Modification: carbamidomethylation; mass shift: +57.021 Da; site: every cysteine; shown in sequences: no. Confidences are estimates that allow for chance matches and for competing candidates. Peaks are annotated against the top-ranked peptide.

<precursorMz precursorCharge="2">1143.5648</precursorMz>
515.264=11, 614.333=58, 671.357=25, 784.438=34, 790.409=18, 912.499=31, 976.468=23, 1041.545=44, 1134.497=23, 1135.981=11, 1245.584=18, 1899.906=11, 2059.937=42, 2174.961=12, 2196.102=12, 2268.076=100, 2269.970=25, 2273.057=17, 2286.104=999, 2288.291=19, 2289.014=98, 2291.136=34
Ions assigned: y7 (790.41), y9 +GE (976.47), y18 (1899.91), y19 +C (2059.94), b4 (515.26), b5 +V (614.33), b6 +G (671.36), b7 +L (784.44), b8 +Q (912.50), b9 +E (1041.55), p (2286.10)
Best match: ILCQVGLQEGPDGENSSLVDR [99%]
Explained intensity: 78% | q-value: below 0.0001 | Protein: E3 ubiquitin-protein ligase UBR2 (Ubr2, Q6WKZ8) | Precursor neutral mass: 2285.115 Da | Residues whose order the peaks leave open: G10-D12, G13-E14, N15-R21

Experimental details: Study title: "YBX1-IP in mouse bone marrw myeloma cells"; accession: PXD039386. This one is from Mus musculus. Proteins interacting with YBX1 were immunoprecipitated from total lysate of mouse bone marrow myeloma cells using a YBX1 antibody and identified by mass spectrometry. Sample conditions: material: bone marrow myeloma cells; treatment: immunoprecipitation with anti-YBX1 antibody; extract: YBX1 immunoprecipitate, in-gel trypsin digest. Proteins were proteolysed with trypsin. For these measurements the instrument was Q Exactive HF and fragmentation was done by CID.